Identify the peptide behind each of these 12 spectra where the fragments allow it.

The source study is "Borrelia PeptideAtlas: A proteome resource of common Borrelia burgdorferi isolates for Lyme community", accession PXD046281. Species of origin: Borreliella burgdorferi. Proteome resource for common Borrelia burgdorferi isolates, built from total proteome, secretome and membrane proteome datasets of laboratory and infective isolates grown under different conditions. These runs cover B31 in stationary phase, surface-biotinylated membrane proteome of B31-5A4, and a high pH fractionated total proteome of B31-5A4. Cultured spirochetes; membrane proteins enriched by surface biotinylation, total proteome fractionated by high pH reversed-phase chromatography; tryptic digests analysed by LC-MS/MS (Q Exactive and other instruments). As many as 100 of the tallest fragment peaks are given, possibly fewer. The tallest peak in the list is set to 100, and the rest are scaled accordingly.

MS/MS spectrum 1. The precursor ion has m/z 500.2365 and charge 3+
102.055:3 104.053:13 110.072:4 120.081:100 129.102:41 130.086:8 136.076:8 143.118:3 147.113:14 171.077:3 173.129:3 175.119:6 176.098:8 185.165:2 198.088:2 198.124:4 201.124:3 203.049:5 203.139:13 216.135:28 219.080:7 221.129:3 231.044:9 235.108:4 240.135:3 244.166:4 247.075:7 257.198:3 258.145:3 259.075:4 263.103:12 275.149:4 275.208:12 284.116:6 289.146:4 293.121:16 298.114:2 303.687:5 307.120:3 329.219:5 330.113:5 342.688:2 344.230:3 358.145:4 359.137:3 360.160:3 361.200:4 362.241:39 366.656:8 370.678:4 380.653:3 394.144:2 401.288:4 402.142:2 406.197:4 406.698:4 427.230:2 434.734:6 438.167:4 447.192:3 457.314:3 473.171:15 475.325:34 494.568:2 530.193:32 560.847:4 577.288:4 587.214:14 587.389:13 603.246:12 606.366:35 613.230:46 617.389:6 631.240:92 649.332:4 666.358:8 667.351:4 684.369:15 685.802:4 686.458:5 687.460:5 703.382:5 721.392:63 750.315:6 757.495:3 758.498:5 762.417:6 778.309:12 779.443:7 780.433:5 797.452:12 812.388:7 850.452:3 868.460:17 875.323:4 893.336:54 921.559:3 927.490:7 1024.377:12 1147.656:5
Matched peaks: no ion series assigned
Putative peptide: unknown
Measured neutral mass: 1497.688 Da

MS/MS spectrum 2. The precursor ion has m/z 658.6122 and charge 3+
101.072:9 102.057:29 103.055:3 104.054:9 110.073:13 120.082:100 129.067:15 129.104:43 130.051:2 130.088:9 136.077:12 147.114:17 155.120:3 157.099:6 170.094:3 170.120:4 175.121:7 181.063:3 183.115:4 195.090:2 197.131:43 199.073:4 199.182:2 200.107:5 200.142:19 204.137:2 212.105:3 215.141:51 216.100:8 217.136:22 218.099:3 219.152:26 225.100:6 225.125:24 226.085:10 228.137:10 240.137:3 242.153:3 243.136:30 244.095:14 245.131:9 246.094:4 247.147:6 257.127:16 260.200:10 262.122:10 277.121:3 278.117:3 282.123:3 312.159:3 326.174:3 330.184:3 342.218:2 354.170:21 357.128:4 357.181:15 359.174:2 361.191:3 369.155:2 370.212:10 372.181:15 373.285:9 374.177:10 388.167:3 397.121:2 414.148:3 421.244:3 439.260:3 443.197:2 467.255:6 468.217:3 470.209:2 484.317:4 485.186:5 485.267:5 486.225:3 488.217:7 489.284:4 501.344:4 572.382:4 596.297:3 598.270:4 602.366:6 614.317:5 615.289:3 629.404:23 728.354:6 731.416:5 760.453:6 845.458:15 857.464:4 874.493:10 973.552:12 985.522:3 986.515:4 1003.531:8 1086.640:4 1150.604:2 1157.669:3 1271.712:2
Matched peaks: no ion series assigned
Putative peptide: unidentified
Measured neutral mass: 1972.815 Da

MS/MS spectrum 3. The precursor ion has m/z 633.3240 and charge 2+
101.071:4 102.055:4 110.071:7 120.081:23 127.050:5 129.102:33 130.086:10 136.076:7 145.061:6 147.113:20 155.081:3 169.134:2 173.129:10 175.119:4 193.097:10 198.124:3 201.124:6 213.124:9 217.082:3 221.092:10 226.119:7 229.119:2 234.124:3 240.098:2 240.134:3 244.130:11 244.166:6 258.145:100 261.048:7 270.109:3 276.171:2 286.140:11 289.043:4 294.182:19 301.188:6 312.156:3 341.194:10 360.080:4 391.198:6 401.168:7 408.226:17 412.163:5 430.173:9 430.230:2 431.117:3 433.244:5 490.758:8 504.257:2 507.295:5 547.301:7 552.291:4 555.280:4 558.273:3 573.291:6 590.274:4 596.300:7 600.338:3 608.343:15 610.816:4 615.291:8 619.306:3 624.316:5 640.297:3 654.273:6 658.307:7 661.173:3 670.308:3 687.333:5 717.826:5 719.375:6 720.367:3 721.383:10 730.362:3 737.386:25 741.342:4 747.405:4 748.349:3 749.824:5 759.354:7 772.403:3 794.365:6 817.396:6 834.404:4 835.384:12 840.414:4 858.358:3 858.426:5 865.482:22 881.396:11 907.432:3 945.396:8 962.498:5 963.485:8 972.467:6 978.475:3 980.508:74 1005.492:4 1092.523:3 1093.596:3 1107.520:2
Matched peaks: no ion series assigned
Putative peptide: no peptide assigned
Measured neutral mass: 1264.633 Da

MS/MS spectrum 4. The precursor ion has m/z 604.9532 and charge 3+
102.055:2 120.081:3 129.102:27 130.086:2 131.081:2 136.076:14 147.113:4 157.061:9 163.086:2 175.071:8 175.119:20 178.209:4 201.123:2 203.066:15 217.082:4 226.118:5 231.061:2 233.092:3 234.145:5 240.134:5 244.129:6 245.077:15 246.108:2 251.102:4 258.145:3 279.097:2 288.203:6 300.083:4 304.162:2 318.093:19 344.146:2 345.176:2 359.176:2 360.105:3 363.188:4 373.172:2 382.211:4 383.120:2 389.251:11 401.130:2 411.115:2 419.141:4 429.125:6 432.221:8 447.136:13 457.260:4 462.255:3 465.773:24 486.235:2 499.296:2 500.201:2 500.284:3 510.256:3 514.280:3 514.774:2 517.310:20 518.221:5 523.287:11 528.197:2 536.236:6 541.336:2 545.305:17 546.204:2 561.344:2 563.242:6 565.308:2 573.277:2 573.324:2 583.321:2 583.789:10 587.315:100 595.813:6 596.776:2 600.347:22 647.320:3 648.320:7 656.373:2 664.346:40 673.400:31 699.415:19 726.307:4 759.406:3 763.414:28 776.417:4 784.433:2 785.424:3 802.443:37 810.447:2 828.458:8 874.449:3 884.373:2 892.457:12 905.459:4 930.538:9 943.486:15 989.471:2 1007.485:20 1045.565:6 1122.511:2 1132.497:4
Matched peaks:
mz,ion
175.119,y1 +R
288.203,y2 +I
389.251,y3 +T
517.310,y4 +Q
664.346,y5 +M[+15.9949]
763.414,y6 +V
382.211,y6++
892.457,y7 +E
1007.485,y8 +D
1122.511,y9 +D
499.296,y4-H2O
500.284,y4-NH3
600.347,y5-CH4SO
647.320,y5-NH3
699.415,y6-CH4SO
828.458,y7-CH4SO
874.449,y7-H2O
943.486,y8-CH4SO
989.471,y8-H2O
344.146,internal DEV
360.105,internal DDE
102.055,immonium E
648.320,y5-NH3 M+1
Putative peptide: [-17.0265]-QGIKIS[+79.9663]DDEVM[+15.9949]QTIR selected as M+1 - fairly high; alternatively [-17.0265]-Q[+0.9840]GIKIS[+79.9663]DDEVM[+15.9949]QTIR - very low
A deamidated peptide is hard to tell from a heavier isotope of the unmodified one.
Modified residues: cyclisation to pyroglutamate on the N-terminus, phosphorylation on S6 and oxidation on M11 | Elemental formula: C72H123N20O30PS | Intensity explained: 31% | Measured neutral mass: 1811.838 Da (M+1 peak)

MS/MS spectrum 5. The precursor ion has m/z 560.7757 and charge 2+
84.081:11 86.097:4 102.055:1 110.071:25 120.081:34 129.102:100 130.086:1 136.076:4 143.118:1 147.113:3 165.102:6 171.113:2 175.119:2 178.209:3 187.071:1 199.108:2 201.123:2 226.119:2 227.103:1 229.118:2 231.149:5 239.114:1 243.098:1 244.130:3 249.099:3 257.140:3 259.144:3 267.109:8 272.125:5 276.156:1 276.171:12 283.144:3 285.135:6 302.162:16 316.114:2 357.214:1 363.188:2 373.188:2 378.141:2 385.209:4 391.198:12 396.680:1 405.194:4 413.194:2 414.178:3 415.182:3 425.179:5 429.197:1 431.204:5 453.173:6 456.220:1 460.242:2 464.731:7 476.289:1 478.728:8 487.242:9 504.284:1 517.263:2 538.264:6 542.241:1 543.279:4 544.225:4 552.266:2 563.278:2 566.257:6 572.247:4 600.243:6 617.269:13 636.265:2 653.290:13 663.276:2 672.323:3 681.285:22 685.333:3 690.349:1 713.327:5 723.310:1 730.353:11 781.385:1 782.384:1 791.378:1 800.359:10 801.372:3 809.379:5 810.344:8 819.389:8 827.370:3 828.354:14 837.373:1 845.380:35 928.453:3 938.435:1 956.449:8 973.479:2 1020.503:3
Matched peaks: no ion series assigned
Putative peptide: no confident match
Measured neutral mass: 1119.537 Da

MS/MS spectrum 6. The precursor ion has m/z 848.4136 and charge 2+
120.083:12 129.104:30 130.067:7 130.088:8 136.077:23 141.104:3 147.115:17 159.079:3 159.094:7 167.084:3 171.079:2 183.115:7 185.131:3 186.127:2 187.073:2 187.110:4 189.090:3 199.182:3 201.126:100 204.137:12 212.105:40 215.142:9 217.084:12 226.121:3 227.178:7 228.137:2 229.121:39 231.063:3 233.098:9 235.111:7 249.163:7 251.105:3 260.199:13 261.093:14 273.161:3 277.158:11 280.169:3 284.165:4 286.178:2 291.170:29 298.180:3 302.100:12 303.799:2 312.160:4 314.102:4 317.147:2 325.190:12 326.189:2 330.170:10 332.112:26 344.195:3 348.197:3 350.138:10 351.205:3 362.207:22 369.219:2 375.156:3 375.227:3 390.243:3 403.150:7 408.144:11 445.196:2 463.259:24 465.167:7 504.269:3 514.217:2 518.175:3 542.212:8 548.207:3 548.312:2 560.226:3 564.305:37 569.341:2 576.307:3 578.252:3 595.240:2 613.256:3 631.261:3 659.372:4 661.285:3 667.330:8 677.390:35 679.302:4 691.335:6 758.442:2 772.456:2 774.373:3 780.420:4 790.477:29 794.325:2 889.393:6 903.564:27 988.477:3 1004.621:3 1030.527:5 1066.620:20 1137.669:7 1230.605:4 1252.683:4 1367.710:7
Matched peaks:
mz,ion
147.115,y1 +K
260.199,y2 +I
375.227,y3 +N[+0.9840]
790.477,y7
903.564,y8 +L
1066.620,y9 +Y
129.104,y1-H2O
130.088,y1-NH3
772.456,y7-H2O
136.077,immonium Y
Putative peptide: KEY[+79.9663]EYLSSIKN[+0.9840]IK - high
Modified residues: phosphorylation on Y3 and deamidation on N11 | Elemental formula: C74H119N16O27P | Precursor mass error: -2.5 ppm | Intensity explained: 19% | Measured neutral mass: 1694.813 Da

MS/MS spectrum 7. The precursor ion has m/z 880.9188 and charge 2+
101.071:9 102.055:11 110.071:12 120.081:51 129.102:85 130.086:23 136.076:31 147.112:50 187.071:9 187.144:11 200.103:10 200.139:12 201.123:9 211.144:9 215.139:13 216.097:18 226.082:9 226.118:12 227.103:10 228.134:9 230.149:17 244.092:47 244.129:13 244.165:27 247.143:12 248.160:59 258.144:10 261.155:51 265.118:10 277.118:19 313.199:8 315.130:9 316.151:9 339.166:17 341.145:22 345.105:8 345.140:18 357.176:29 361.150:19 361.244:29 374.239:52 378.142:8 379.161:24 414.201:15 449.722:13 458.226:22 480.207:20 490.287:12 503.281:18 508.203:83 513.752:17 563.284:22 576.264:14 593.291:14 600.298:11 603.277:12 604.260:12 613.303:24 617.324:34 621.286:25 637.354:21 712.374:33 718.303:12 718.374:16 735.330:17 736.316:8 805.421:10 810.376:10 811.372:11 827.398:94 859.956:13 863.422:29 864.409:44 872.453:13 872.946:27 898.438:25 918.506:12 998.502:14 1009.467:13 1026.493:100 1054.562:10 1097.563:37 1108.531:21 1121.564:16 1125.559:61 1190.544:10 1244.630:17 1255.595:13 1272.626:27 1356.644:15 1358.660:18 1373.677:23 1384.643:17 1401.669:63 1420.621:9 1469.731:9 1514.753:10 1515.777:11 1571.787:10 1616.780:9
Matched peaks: no ion series assigned
Putative peptide: none found
Measured neutral mass: 1759.823 Da

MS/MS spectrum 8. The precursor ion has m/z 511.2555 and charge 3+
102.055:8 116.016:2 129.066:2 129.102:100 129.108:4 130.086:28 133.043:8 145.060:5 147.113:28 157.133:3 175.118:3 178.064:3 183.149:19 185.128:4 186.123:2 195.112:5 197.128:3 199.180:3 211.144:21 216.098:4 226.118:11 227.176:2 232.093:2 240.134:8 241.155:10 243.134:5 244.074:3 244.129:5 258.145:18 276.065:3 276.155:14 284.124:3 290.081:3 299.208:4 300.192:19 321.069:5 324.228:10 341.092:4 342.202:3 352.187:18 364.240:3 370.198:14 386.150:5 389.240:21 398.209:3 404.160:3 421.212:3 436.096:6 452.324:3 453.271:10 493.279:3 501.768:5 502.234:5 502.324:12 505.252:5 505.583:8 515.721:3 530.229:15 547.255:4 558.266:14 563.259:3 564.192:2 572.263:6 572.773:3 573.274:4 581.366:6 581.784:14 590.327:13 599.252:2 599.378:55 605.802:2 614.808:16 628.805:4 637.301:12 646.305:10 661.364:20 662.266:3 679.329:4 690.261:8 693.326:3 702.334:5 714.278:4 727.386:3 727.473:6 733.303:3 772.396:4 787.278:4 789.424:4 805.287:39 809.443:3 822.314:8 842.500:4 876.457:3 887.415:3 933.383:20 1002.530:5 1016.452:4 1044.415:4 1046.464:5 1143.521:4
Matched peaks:
mz,ion
147.113,y1 +K
276.155,y2 +E
389.240,y3 +L
502.324,y4 +L
702.334,y10++
244.129,b2 +KN[+0.9840]
515.721,b7++
1143.521,b8 +L
572.263,b8++
628.805,b9++ +L
693.326,b10++ +E
129.102,y1-H2O
130.086,y1-NH3
258.145,y2-H2O
299.208,y5-H2O++
226.118,b2-H2O
563.259,b8-H2O++
505.252,precursor-H2O+++
505.583,precursor-NH3+++
102.055,immonium E
572.773,b8++ M+1
Putative peptide: KN[+0.9840]FPY[+79.9663]WILLEK - high
Modified residues: deamidation on N2 and phosphorylation on Y5 | Elemental formula: C73H107N14O20P | Precursor mass error: -5.0 ppm | Intensity explained: 34% | Measured neutral mass: 1530.745 Da

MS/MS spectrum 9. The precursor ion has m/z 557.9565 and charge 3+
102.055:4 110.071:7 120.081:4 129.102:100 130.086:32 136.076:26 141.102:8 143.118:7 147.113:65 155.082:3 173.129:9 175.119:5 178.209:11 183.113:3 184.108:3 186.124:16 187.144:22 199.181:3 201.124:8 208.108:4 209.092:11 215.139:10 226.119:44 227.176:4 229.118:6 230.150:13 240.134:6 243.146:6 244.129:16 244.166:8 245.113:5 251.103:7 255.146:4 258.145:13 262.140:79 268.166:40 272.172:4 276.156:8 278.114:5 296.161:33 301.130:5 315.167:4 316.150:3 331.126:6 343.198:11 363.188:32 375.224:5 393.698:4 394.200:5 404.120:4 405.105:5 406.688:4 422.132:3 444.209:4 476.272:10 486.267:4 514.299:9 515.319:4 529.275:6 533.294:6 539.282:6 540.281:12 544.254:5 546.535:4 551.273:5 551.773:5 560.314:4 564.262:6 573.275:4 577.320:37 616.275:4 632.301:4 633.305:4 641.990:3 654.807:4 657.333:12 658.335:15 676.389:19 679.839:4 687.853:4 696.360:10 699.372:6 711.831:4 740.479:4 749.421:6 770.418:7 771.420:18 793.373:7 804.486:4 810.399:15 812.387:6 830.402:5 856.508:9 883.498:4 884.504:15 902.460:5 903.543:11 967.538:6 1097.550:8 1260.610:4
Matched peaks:
mz,ion
147.113,y1 +K
268.166,y4++ +QFI
902.460,y7 +S[+79.9663]IS
658.335,y10++ +NWI
244.129,b2 +KD
657.333,b5 +LNW
770.418,b6 +I
633.305,b10++
129.102,y1-H2O
130.086,y1-NH3
226.119,b2-H2O
120.081,immonium F
Putative peptide: KDLNWIS[+79.9663]ISQFIK - medium; alternatively KDLNWISIS[+79.9663]QFIK - very low
Same sequence; the site is what is uncertain.
Measured neutral mass: 1670.848 Da

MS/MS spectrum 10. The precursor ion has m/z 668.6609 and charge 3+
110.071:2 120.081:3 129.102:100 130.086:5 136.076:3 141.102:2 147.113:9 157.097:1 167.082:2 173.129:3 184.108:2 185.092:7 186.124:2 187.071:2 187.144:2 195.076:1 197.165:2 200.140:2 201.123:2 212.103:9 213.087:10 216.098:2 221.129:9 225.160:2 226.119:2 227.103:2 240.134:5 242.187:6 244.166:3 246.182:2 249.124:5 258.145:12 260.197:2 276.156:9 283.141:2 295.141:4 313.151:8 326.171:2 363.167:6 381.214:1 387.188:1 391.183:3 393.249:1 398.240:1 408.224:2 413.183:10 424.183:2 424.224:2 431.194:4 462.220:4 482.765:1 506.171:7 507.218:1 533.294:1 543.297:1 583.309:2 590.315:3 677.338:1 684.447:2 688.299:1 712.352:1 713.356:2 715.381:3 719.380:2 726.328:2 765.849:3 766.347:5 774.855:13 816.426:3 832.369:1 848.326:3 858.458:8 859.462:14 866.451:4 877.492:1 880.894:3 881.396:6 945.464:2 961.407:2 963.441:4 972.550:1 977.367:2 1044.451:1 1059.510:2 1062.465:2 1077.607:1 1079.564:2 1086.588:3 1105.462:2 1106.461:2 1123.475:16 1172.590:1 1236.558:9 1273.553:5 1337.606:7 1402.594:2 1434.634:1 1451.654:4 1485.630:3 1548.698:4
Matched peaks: no ion series assigned
Putative peptide: unassigned
Measured neutral mass: 2002.961 Da

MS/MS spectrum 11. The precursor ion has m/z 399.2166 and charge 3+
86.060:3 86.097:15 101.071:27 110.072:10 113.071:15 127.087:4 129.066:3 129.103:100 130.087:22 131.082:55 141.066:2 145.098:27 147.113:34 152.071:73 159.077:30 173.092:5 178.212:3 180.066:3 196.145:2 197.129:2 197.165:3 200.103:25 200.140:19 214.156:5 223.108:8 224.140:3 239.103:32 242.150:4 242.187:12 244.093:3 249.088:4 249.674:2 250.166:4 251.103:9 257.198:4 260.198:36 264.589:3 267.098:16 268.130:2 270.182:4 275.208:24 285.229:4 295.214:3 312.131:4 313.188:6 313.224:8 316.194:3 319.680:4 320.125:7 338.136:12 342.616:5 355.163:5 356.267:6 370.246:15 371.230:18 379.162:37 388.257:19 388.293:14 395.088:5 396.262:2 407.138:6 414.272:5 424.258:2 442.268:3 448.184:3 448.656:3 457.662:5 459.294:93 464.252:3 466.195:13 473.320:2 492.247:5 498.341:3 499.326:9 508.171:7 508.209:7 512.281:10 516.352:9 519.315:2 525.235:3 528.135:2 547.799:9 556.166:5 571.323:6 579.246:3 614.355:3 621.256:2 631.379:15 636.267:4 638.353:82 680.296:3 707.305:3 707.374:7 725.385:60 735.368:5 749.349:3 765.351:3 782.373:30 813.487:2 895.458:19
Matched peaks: no ion series assigned
Putative peptide: none found
Measured neutral mass: 1194.628 Da

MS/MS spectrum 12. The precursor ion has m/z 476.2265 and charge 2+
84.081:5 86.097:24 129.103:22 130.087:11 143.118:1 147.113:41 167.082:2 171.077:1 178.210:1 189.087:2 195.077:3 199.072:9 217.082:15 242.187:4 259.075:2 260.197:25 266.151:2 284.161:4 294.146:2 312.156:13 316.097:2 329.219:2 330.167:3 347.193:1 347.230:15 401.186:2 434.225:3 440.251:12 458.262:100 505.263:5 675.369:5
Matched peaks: no ion series assigned
Putative peptide: unidentified
Measured neutral mass: 950.438 Da